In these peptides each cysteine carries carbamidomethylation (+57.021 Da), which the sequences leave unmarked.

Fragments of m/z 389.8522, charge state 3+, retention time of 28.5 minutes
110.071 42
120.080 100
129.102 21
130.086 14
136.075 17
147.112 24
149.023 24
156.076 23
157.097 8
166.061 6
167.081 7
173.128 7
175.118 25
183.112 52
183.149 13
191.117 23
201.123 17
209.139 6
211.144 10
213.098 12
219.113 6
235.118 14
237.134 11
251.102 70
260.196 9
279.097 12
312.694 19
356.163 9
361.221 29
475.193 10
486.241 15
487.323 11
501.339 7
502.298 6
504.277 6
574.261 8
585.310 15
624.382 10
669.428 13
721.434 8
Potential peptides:
  IEDVHVFDGH, probability 0.85
Modified residues: none | Bond coverage: 5 of 9 | Organism: Escherichia coli | Neutral mass: 1166.535 Da | Residues the ladder does not order: I1-V4, F7-D8
Interpreted peaks: 120.08 -> imm(F) | 110.07 -> imm(H) | 156.08 -> y1 | 213.10 -> y2 | 475.19 -> y4 | 356.16 -> y6++ | 574.26 -> y5

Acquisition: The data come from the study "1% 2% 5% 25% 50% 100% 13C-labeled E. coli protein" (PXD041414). Taxonomy: Escherichia coli. Escherichia coli was grown in M9 medium with glucose at several 13C atom abundances (natural abundance up to 99%) to provide partially labelled proteomes for developing and testing Aerith, a software tool that simulates and visualises isotopic envelopes of labelled peptides and metabolites. A few 50% runs were re-acquired with different precursor isolation windows. The sample: material: cells; medium: M9 minimal medium with glucose; extract: TCA-acetone protein extract, FASP tryptic digest; treatment: 13C-glucose labelling; dose: 5% 13C atom abundance. Enzyme: trypsin. Instrument and fragmentation method: Orbitrap Fusion, HCD.